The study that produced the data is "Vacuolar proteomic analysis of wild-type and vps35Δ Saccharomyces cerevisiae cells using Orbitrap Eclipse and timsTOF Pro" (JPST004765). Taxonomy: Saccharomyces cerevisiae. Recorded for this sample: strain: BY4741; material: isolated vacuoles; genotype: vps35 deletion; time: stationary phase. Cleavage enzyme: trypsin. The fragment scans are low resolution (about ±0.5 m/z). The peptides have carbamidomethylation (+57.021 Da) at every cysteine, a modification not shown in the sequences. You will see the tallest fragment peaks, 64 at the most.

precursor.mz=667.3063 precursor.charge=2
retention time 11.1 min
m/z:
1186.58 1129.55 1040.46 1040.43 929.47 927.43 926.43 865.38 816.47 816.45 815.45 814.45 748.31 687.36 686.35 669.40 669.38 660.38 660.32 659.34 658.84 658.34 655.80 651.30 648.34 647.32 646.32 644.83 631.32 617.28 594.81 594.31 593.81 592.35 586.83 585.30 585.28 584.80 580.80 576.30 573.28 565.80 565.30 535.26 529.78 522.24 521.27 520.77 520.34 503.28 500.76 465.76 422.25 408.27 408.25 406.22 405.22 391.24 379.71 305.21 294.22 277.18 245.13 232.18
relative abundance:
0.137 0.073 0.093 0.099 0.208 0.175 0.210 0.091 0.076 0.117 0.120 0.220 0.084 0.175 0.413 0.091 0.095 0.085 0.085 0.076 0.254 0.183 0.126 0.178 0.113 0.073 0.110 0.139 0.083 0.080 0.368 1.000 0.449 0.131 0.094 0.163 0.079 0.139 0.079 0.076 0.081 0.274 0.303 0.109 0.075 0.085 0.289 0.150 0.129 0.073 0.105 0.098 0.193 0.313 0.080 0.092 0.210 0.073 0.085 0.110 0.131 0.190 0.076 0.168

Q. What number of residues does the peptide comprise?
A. 11 residues in total.

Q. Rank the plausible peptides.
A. FGAEDKYDNFK (0.99)

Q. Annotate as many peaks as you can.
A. y10^2+ = 593.81, y5 = 686.35, y3 = 408.27, y9^2+ = 565.30, y6 = 814.45, b4 = 405.22, b8 = 926.43, y7 = 929.47, y2-NH3 = 277.18, precursor-H2O^2+ = 658.34, y5 M+1 = 687.36, b9^2+ or y8-H2O^2+ = 520.77, y10 = 1186.58, y2 = 294.22, b5 = 520.34, y6 M+1 = 815.45, b6 = 648.34, b9 = 1040.43, b6-NH3 = 631.32, y8^2+ = 529.78, y3-NH3 = 391.24, y9 = 1129.55, b5-NH3 = 503.28

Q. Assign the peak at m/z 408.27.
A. The signal at m/z 408.27 corresponds to y3, namely the last 3 residues (NFK), charge 1+.